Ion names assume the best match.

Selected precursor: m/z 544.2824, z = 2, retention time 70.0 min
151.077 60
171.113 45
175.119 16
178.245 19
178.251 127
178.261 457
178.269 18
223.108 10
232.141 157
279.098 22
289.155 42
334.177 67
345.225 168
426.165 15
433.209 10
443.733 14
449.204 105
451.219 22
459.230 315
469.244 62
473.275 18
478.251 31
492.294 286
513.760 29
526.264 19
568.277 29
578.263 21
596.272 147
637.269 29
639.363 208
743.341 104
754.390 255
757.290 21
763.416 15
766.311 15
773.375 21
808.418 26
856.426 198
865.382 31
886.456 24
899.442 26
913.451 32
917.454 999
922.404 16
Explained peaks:
175.119 y1 +R
232.141 y2 +G
345.225 y3 +I
492.294 y4 +F
639.363 y5 +F
754.390 y6 +D
917.454 y7 +Y
459.230 y7++
171.113 b2 +AV
334.177 b3 +Y
449.204 b4 +D
596.272 b5 +F
743.341 b6 +F
856.426 b7 +I
913.451 b8 +G
899.442 y7-H2O
578.263 b5-H2O
568.277 a5
279.098 int YD
426.165 int YDF
Top hit: AVYDFFIGR, firm, 99%
Formula: C53H74N12O13
Monoisotopic mass: 1086.5498 Da
Matched intensity: 74%
Bond coverage: 7 of 8
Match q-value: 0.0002
Protein: Delta(14)-sterol reductase LBR (LBR, Q14739)
Location: 364-372
Another precursor seems to contribute: VFDM[+15.9949]GAEVGF, 2+, precursor 544.24. Ions: y2 223.108, y4 451.219, b6 637.269, b7 766.311, b8 865.382, b9 922.404

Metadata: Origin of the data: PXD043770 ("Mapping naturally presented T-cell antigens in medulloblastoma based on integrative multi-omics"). In terms of species, the sample is from Homo sapiens. No protease was used to prepare these peptides. Run on Orbitrap Fusion Lumos, fragmented with CID.